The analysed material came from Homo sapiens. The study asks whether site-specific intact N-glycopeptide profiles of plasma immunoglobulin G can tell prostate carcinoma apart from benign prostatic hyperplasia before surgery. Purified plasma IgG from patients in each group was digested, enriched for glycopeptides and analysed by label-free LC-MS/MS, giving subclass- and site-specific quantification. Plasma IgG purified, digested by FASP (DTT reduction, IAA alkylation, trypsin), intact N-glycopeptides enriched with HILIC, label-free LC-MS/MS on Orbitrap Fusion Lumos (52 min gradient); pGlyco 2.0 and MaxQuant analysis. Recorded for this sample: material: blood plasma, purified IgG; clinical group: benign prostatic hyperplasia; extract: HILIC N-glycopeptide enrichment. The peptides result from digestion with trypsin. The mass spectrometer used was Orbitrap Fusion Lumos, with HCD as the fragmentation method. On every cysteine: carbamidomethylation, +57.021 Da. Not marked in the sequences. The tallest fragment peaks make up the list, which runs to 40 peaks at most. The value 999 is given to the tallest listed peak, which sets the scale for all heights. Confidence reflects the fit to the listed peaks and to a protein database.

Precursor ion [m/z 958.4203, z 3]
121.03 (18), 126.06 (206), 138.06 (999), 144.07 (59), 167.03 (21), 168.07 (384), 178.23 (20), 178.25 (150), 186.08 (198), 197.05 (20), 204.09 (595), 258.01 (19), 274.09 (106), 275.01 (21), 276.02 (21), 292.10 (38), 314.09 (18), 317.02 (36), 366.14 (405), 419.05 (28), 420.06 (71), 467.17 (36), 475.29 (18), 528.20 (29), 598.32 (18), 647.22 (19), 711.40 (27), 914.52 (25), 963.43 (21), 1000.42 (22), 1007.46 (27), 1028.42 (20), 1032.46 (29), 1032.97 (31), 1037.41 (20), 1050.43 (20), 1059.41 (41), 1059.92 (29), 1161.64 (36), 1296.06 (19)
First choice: unidentified